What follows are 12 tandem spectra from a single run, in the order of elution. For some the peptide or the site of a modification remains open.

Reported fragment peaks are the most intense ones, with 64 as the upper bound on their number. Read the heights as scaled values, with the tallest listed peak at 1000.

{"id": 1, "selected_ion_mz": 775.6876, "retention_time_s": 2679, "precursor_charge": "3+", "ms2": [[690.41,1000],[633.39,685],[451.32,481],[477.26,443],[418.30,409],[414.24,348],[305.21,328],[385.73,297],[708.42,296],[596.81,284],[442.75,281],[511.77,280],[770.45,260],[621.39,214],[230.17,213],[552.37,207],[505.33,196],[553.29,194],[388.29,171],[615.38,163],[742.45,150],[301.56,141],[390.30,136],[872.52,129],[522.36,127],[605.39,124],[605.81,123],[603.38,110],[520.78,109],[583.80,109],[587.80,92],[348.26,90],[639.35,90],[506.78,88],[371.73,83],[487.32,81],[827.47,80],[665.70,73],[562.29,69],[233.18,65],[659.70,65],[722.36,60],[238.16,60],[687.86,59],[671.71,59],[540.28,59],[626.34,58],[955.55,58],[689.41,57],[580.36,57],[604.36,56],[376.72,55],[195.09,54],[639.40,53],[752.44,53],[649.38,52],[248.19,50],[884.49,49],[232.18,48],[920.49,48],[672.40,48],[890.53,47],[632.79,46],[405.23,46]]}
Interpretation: (tmtpro)-ISQHGGS(ph)STS(ph)LS(ph)STK(tmtpro), 0.30; (tmtpro)-ISQHGGS(ph)ST(ph)SLS(ph)STK(tmtpro), 0.30; (tmtpro)-ISQHGGS(ph)STS(ph)LSS(ph)TK(tmtpro), 0.10; (tmtpro)-ISQHGGS(ph)ST(ph)SLSS(ph)TK(tmtpro), 0.10; something unlisted, 0.20
Measured neutral mass: 2324.041 Da
Ion assignments (best match): 195.09 (internal HG) | 305.21 (whole tag) | 376.72 (b4-H2O^2) | 385.73 (b4^2) | 390.30 (a1) | 405.23 (b5-H2O^2) | 414.24 (b5^2) | 418.30 (b1) | 442.75 (b6^2) | 451.32 (y1) | 477.26 (b7-H3PO4^2) | 487.32 (b2-H2O) | 505.33 (b2) | 520.78 (b8-H3PO4^2) | 552.37 (y2) | 605.39 (a3) | 615.38 (b3-H2O) | 621.39 (y3-H2O) | 633.39 (b3) | 639.40 (y3) | 708.42 (y4-H3PO4) | 742.45 (a4) | 752.44 (b4-H2O) | 770.45 (b4) | 827.47 (b5) | 884.49 (b6)

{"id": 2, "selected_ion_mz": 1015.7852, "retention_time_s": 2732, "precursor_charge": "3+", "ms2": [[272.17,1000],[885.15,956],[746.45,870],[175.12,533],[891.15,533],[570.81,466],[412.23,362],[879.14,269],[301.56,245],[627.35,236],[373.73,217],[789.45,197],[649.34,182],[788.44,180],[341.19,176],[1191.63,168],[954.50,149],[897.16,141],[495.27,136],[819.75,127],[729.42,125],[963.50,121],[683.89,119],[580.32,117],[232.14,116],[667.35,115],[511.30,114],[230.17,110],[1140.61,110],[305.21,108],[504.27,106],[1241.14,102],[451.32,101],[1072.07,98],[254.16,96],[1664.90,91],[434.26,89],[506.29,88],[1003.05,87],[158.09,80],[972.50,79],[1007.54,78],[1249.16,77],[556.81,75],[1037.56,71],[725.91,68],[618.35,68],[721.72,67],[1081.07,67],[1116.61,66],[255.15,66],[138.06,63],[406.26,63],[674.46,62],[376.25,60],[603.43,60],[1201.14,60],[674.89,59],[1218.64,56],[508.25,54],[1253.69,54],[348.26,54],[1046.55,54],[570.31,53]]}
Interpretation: (tmtpro)-ARVDHGAEIITQS(ph)PSRS(ph)S(ph)VAS(ph)PR, 0.30; (tmtpro)-ARVDHGAEIIT(ph)QSPSRS(ph)S(ph)VAS(ph)PR, 0.15; (tmtpro)-ARVDHGAEIITQS(ph)PS(ph)RS(ph)SVAS(ph)PR, 0.10; (tmtpro)-ARVDHGAEIITQS(ph)PS(ph)RSS(ph)VAS(ph)PR, 0.10; something unlisted, 0.35
Measured neutral mass: 3044.334 Da
Ion assignments (best match): 158.09 (y1-NH3) | 175.12 (y1) | 254.16 (y2-H2O) | 255.15 (y2-NH3) | 272.17 (y2) | 305.21 (whole tag) | 341.19 (y3-H3PO4) | 348.26 (a1) | 373.73 (b4^2) | 376.25 (b1) | 412.23 (y4-H3PO4) | 506.29 (b7^2) | 511.30 (y5-H3PO4) | 570.81 (b8^2) | 603.43 (a3) | 618.35 (b9-H2O^2) | 627.35 (b9^2) | 674.89 (b10-H2O^2) | 683.89 (b10^2) | 729.42 (b4-NH3) | 746.45 (b4) | 789.45 (b12-H2O^2) | 1003.05 (b16-H3PO4^2) | 1140.61 (b8) | 1253.69 (b9) | 1664.90 (b13-H3PO4)

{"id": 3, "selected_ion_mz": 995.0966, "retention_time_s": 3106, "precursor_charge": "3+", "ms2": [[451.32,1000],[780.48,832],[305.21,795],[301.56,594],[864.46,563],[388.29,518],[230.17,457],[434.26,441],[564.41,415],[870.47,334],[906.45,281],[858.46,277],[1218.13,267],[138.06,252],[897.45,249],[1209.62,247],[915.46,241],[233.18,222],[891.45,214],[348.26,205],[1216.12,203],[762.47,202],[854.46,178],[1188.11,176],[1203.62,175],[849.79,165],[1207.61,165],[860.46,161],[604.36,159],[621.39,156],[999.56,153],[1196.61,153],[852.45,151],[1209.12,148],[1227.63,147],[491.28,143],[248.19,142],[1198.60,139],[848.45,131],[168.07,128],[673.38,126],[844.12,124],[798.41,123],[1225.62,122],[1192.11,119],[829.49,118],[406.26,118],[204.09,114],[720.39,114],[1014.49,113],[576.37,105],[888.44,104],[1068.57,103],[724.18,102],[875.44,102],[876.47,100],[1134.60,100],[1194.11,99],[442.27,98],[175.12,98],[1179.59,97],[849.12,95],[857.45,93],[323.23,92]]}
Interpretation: none found
Measured neutral mass: 2982.268 Da

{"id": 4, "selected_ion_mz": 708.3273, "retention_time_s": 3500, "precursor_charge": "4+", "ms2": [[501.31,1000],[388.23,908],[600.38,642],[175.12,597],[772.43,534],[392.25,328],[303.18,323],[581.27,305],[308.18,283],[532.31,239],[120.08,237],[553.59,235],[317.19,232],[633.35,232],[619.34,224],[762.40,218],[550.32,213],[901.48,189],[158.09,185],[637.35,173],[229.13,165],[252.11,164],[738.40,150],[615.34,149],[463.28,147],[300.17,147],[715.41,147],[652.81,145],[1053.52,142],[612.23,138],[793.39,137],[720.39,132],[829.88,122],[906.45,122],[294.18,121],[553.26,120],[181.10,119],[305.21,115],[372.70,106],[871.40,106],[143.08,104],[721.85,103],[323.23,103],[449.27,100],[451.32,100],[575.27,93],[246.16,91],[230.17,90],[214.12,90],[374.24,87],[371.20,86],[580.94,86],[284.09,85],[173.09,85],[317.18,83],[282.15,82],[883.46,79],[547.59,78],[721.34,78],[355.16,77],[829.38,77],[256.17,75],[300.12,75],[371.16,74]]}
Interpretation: (tmtpro)-SAST(ph)ESGFHNHTDTAEGDVLAAAR via the M+2 peak, 0.75; (tmtpro)-SAS(ph)TESGFHNHTDTAEGDVLAAAR via the M+2 peak, 0.10; (tmtpro)-SASTES(ph)GFHNHTDTAEGDVLAAAR via the M+2 peak, 0.10
Protein match: Amyloid-beta A4 precursor protein-binding family A member 1 (Apba1, B2RUJ5); Measured neutral mass: 2829.280 Da (M+2 peak)
Ion assignments (best match): 120.08 (Imm-F) | 143.08 (internal AA) | 158.09 (y1-NH3) | 173.09 (internal TA) | 175.12 (y1) | 214.12 (internal AAA) | 229.13 (y2-NH3) | 246.16 (y2) | 252.11 (internal HN) | 256.17 (internal LAA) | 300.17 (y3-NH3) | 305.21 (whole tag) | 317.19 (y3) | 371.20 (y4-NH3) | 388.23 (y4) | 392.25 (b1) | 463.28 (b2) | 501.31 (y5) | 532.31 (b3-H2O) | 550.32 (b3) | 600.38 (y6) | 633.35 (b4-H3PO4) | 652.81 (b10-H3PO4^2) | 715.41 (y7) | 721.34 (b11-H3PO4^2) | 721.85 (b11-H3PO4^2 iso1) | 762.40 (b5-H3PO4) | 772.43 (y8) | 829.38 (b13-H3PO4^2) | 829.88 (b13-H3PO4^2 iso1) | 883.46 (y9-H2O) | 901.48 (y9) | 906.45 (b7-H3PO4) | 1053.52 (b8-H3PO4)

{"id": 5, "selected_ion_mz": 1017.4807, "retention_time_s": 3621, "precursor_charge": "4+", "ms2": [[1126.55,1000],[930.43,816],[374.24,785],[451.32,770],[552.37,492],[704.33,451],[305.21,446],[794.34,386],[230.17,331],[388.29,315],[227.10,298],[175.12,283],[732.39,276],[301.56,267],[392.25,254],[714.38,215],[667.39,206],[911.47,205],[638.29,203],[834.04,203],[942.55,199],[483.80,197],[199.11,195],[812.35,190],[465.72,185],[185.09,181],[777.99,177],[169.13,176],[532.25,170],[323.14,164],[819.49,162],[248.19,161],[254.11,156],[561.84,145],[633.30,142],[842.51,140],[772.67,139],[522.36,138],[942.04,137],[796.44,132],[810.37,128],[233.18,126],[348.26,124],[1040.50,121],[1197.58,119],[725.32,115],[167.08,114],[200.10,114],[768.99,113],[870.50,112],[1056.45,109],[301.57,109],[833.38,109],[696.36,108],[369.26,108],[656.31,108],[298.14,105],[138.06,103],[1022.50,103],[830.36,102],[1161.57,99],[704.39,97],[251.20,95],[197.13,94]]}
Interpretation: (tmtpro)-S(ph)PSSSPSSSAPEPQHSEHNLAAVAQAPVPEATGGAGDR via the M+2 peak, 0.55; (tmtpro)-SPS(ph)SSPSSSAPEPQHSEHNLAAVAQAPVPEATGGAGDR via the M+2 peak, 0.25; something unlisted, 0.20
Measured neutral mass: 4065.894 Da (M+2 peak)
Ion assignments (best match): 175.12 (y1) | 298.14 (internal APE) | 305.21 (whole tag) | 465.72 (y10^2) | 532.25 (y6) | 633.30 (y7) | 638.29 (b3-H2O) | 704.33 (y8) | 725.32 (b4-H2O) | 732.39 (b5-H3PO4) | 812.35 (b5-H2O) | 830.36 (b5) | 833.38 (y9) | 930.43 (y10) | 1126.55 (y12) | 1161.57 (b10-H3PO4) | 1197.58 (y13)

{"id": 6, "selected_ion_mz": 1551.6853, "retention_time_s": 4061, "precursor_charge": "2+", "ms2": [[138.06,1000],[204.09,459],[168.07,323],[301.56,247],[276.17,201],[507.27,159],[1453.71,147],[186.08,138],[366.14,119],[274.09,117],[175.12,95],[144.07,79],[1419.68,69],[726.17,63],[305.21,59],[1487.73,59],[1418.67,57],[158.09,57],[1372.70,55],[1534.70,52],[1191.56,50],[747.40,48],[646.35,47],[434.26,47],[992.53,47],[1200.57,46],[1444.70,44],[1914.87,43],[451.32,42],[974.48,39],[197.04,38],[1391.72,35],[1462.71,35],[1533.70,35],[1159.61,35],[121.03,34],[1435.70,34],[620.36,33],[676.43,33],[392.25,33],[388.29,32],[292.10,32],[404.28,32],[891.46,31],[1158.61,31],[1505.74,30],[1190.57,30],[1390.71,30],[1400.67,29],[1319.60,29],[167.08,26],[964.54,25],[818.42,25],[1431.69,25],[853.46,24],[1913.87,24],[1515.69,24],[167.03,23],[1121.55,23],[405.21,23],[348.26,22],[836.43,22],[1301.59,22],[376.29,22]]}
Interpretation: (tmtpro)-SDISERPS(ph)VDDVES(ph)ETGSTGALETR via the M+1 peak, 0.75; (tmtpro)-SDISERPS(ph)VDDVESET(ph)GSTGALETR via the M+1 peak, 0.20
Measured neutral mass: 3101.356 Da (M+1 peak)
Ion assignments (best match): 158.09 (y1-NH3) | 175.12 (y1) | 276.17 (y2) | 305.21 (whole tag) | 392.25 (b1) | 405.21 (y3) | 507.27 (b2) | 620.36 (b3) | 646.35 (y6) | 747.40 (y7) | 818.42 (b5-H2O) | 836.43 (b5) | 891.46 (y9) | 964.54 (a6) | 974.48 (y10-H2O) | 992.53 (b6) | 1121.55 (y11) | 1158.61 (b8-H3PO4) | 1159.61 (b8-H3PO4 iso1) | 1190.57 (y12-H3PO4) | 1191.56 (y12-H3PO4 iso1) | 1319.60 (y13-H3PO4) | 1372.70 (b10-H3PO4) | 1418.67 (y14-H3PO4) | 1419.68 (y14-H3PO4 iso1) | 1487.73 (b11-H3PO4) | 1533.70 (y15-H3PO4) | 1534.70 (y15-H3PO4 iso1)

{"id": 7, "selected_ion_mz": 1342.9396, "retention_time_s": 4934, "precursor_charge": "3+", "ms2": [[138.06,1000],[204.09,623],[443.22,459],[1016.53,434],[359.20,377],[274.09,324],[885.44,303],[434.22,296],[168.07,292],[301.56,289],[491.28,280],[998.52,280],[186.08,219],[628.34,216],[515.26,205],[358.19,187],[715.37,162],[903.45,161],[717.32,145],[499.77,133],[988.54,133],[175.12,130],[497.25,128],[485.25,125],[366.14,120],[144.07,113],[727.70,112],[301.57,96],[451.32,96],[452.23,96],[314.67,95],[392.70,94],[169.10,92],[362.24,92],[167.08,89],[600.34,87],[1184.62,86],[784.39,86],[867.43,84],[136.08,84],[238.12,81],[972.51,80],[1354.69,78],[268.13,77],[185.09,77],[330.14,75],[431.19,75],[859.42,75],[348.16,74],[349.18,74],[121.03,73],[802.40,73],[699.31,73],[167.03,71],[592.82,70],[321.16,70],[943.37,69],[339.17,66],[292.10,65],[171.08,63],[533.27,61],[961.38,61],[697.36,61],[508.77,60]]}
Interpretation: (tmtpro)-GEHSSTLPASTPSYTSGTSPTSLSSLEEDSDSS(ph)PSR via the M+1 peak, 0.70; (tmtpro)-GEHSSTLPASTPSYTSGTSPTSLSSLEEDS(ph)DSSPSR via the M+1 peak, 0.10; (tmtpro)-GEHSSTLPASTPSYTSGTSPTSLSSLEEDSDS(ph)SPSR via the M+1 peak, 0.05
Protein match: Protein bassoon (Bsn, O88737); Measured neutral mass: 4025.797 Da (M+1 peak)
Ion assignments (best match): 136.08 (Imm-Y) | 167.08 (internal PS-H2O) | 169.10 (internal PA) | 175.12 (y1) | 185.09 (internal PS) | 314.67 (b3^2) | 330.14 (internal PSY-H2O) | 348.16 (internal PSY) | 349.18 (b4-H2O^2) | 358.19 (b4^2) | 359.20 (y3) | 362.24 (b1) | 392.70 (b5-H2O^2) | 443.22 (b6-H2O^2) | 452.23 (b6^2) | 491.28 (b2) | 499.77 (b7-H2O^2) | 508.77 (b7^2) | 515.26 (y5-H3PO4) | 592.82 (b9^2) | 600.34 (a3) | 628.34 (b3) | 697.36 (b4-H2O) | 715.37 (b4) | 717.32 (y7-H3PO4) | 784.39 (b5-H2O) | 802.40 (b5) | 885.44 (b6-H2O) | 903.45 (b6) | 961.38 (y9-H3PO4) | 988.54 (a7) | 998.52 (b7-H2O) | 1016.53 (b7) | 1184.62 (b9) | 1354.69 (b11-H2O)

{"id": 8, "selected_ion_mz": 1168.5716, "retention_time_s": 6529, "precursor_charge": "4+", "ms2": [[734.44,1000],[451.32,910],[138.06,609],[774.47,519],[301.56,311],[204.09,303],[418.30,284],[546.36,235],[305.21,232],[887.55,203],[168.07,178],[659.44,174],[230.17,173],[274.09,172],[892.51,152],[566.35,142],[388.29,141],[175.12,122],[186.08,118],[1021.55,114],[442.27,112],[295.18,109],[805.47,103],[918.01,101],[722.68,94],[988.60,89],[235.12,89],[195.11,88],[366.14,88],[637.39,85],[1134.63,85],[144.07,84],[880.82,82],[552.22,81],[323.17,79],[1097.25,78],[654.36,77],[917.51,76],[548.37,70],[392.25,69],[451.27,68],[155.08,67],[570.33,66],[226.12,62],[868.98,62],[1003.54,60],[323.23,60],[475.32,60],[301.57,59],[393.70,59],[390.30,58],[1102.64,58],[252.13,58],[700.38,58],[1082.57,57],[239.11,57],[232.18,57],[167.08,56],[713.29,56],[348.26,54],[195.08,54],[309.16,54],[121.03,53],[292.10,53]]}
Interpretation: (tmtpro)-IGALDLTNSSSSSSPTTTTHS(ph)PAAS(ph)PPPHTAVLESAPADK(tmtpro) via the M+2 peak, 0.10; (tmtpro)-IGALDLTNSSSSSS(ph)PTTTTHS(ph)PAASPPPHTAVLESAPADK(tmtpro) via the M+2 peak, 0.10; (tmtpro)-IGALDLTNSSSSSS(ph)PTTTTHSPAAS(ph)PPPHTAVLESAPADK(tmtpro) via the M+2 peak, 0.10; something unlisted, 0.70
Measured neutral mass: 4670.257 Da (M+2 peak)
Ion assignments (best match): 195.11 (internal PP) | 235.12 (internal PH) | 239.11 (internal TH) | 305.21 (whole tag) | 390.30 (a1) | 418.30 (b1) | 451.32 (y1) | 475.32 (b2) | 546.36 (b3) | 566.35 (y2) | 637.39 (y3) | 659.44 (b4) | 734.44 (y4) | 774.47 (b5) | 805.47 (y5) | 868.98 (y14^2) | 887.55 (b6) | 892.51 (y6) | 917.51 (y15^2) | 918.01 (y15^2 iso1) | 988.60 (b7) | 1003.54 (y7-H2O) | 1021.55 (y7) | 1102.64 (b8) | 1134.63 (y8)

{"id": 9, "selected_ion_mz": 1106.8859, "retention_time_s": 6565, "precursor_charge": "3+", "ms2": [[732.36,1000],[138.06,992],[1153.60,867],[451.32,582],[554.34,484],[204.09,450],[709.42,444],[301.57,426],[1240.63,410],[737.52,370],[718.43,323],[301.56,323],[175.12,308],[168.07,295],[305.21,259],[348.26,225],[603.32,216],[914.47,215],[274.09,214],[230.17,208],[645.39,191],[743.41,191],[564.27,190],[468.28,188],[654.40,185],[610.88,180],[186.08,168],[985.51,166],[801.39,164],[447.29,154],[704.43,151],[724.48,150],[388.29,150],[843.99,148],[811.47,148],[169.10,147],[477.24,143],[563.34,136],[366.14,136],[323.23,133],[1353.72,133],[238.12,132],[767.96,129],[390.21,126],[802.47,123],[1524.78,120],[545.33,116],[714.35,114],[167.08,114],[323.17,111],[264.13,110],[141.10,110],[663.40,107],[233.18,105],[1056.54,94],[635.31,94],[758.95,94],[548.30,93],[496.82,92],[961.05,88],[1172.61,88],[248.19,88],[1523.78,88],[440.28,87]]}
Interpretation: (tmtpro)-K(tmtpro)SS(ph)VDLSQVSM(ox)LSPAALS(ph)PASSSQR via the M+1 peak, 0.70; (tmtpro)-K(tmtpro)S(ph)SVDLSQVSM(ox)LSPAALS(ph)PASSSQR via the M+1 peak, 0.25
Measured neutral mass: 3317.636 Da (M+1 peak)
Ion assignments (best match): 141.10 (internal PA-CO) | 169.10 (internal PA) | 175.12 (y1) | 305.21 (whole tag) | 390.21 (y3) | 447.29 (b3-H3PO4^2) | 477.24 (y4) | 496.82 (b4-H3PO4^2) | 554.34 (b5-H3PO4^2) | 564.27 (y5) | 603.32 (b5^2) | 610.88 (b6-H3PO4^2) | 635.31 (y6) | 654.40 (b7-H3PO4^2) | 714.35 (y7-H2O) | 718.43 (b8-H3PO4^2) | 732.36 (y7) | 737.52 (b1) | 767.96 (b9-H3PO4^2) | 801.39 (y8-H3PO4) | 811.47 (b10-H3PO4^2) | 914.47 (y9-H3PO4) | 985.51 (y10-H3PO4) | 1056.54 (y11-H3PO4) | 1153.60 (b16^2) | 1240.63 (y13-H3PO4) | 1353.72 (y14-H3PO4)

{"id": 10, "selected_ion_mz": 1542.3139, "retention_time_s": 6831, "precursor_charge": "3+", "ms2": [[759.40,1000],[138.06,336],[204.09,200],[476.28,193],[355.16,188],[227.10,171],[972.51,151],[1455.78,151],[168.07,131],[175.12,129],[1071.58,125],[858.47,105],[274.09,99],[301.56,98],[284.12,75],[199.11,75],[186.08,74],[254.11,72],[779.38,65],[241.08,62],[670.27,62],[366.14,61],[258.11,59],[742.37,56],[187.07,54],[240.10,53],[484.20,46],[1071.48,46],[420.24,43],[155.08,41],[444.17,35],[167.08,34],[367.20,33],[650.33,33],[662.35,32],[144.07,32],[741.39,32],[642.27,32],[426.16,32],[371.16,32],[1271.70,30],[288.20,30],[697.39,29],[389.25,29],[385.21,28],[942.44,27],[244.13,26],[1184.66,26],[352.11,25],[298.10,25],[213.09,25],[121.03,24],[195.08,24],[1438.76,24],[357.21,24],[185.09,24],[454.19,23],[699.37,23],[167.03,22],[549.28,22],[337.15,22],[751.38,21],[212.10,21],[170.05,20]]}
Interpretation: (tmtpro)-DETEYEYS(ph)GS(ph)EEEEEEVPEQEGEPSSIVNVPGESTLR via the M+2 peak, 0.35; (tmtpro)-DETEYEY(ph)S(ph)GSEEEEEEVPEQEGEPSSIVNVPGESTLR via the M+2 peak, 0.30; (tmtpro)-DETEYEY(ph)SGS(ph)EEEEEEVPEQEGEPSSIVNVPGESTLR via the M+2 peak, 0.30
Measured neutral mass: 4623.920 Da (M+2 peak)
Ion assignments (best match): 155.08 (internal PG) | 167.08 (internal PS-H2O) | 175.12 (y1) | 185.09 (internal PS) | 187.07 (internal EG) | 199.11 (internal PE-CO) | 227.10 (internal PE) | 240.10 (internal EQ-H2O) | 258.11 (internal EQ) | 284.12 (internal GEP) | 288.20 (y2) | 337.15 (internal PEQ-H2O) | 355.16 (internal PEQ) | 371.16 (internal GEPS) | 385.21 (internal PSSI) | 389.25 (y3) | 420.24 (b1) | 444.17 (internal EQEG) | 476.28 (y4) | 484.20 (internal PEQE) | 549.28 (b2) | 650.33 (b3) | 662.35 (y6) | 670.27 (internal PEQEGE) | 741.39 (y7-H2O) | 742.37 (y7-NH3) | 751.38 (a4) | 759.40 (y7) | 779.38 (b4) | 858.47 (y8) | 942.44 (b5) | 972.51 (y9) | 1071.48 (b6) | 1071.58 (y10) | 1184.66 (y11) | 1271.70 (y12) | 1438.76 (y14-NH3) | 1455.78 (y14)

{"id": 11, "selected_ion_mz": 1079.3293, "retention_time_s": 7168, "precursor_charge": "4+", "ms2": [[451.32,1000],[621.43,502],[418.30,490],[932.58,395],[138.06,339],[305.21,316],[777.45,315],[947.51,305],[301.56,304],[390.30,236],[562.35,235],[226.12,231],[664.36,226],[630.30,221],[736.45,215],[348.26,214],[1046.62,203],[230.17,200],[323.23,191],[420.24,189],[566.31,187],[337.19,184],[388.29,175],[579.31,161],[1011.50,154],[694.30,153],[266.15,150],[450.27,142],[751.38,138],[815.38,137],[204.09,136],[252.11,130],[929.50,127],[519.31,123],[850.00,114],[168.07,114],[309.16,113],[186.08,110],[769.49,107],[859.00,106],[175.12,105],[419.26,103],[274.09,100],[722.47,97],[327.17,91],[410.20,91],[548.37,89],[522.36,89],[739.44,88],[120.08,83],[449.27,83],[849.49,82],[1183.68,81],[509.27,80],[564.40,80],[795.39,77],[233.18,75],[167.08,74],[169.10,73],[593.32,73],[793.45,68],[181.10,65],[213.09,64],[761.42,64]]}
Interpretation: (tmtpro)-NSSAITS(ph)PK(tmtpro)GS(ph)LPPAALEPQTTVIHNPVDGIK(tmtpro) via the M+2 peak, 0.30; (tmtpro)-NSSAITS(ph)PK(tmtpro)GSLPPAALEPQT(ph)TVIHNPVDGIK(tmtpro) via the M+2 peak, 0.20; (tmtpro)-NSSAITS(ph)PK(tmtpro)GSLPPAALEPQTT(ph)VIHNPVDGIK(tmtpro) via the M+2 peak, 0.15; (tmtpro)-NSSAIT(ph)SPK(tmtpro)GS(ph)LPPAALEPQTTVIHNPVDGIK(tmtpro) via the M+2 peak, 0.05; something unlisted, 0.30
Measured neutral mass: 4313.288 Da (M+2 peak)
Ion assignments (best match): 266.15 (internal PPA) | 305.21 (whole tag) | 309.16 (internal PQT-H2O) | 327.17 (internal PQT) | 337.19 (internal PPAA) | 419.26 (b1) | 450.27 (internal PPAAL) | 451.32 (y1) | 564.40 (y2) | 579.31 (internal PPAALE) | 593.32 (b3) | 621.43 (y3) | 664.36 (b4) | 736.45 (y4) | 777.45 (b5) | 932.58 (y6) | 947.51 (b7-H3PO4) | 1046.62 (y7) | 1183.68 (y8)

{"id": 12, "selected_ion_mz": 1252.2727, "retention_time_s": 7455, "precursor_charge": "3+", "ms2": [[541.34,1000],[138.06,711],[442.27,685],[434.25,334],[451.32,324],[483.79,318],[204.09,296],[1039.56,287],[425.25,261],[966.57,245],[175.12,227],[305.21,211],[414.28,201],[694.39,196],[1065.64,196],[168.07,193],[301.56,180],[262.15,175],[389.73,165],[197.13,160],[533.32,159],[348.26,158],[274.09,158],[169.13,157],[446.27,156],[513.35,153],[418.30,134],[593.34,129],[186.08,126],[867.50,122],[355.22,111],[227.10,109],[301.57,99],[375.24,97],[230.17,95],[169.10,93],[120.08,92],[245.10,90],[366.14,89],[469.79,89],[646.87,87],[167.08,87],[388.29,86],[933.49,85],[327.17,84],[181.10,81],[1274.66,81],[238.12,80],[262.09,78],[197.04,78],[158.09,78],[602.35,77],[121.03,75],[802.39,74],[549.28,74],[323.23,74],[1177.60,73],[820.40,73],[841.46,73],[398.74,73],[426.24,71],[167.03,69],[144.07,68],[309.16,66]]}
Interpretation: (tmtpro)-HVPASAVVSS(ph)AM(ox)NSAPVLGTSPSS(ph)PTFTFALSR via the M+1 peak, 0.20; (tmtpro)-HVPASAVVSS(ph)AM(ox)NSAPVLGTS(ph)PSSPTFTFALSR via the M+1 peak, 0.15; (tmtpro)-HVPASAVVS(ph)SAM(ox)NSAPVLGTSPSS(ph)PTFTFALSR via the M+1 peak, 0.10; (tmtpro)-HVPASAVVS(ph)SAM(ox)NSAPVLGTS(ph)PSSPTFTFALSR via the M+1 peak, 0.05; something unlisted, 0.50
Measured neutral mass: 3753.796 Da (M+1 peak)
Ion assignments (best match): 120.08 (Imm-F) | 158.09 (y1-NH3) | 169.10 (internal PA) | 169.13 (internal VP-CO) | 175.12 (y1) | 197.13 (internal VP) | 262.09 (internal M(ox)N) | 262.15 (y2) | 305.21 (whole tag) | 327.17 (internal PASA) | 355.22 (b4^2) | 375.24 (y3) | 389.73 (b5-H2O^2) | 398.74 (b5^2) | 414.28 (a1) | 425.25 (b6-H2O^2) | 426.24 (internal PASAV) | 434.25 (b6^2) | 442.27 (b1) | 446.27 (y4) | 483.79 (b7^2) | 513.35 (a2) | 533.32 (b8^2) | 541.34 (b2) | 593.34 (y5) | 646.87 (b11-H3PO4^2) | 694.39 (y6) | 841.46 (y7) | 867.50 (b6) | 966.57 (b7) | 1039.56 (y9) | 1065.64 (b8)

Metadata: organism=Mus musculus. Recorded for this sample: material: brain. The peptides come from proteins digested with trypsin. The instrument in this experiment was Q Exactive HF; ions were fragmented by HCD.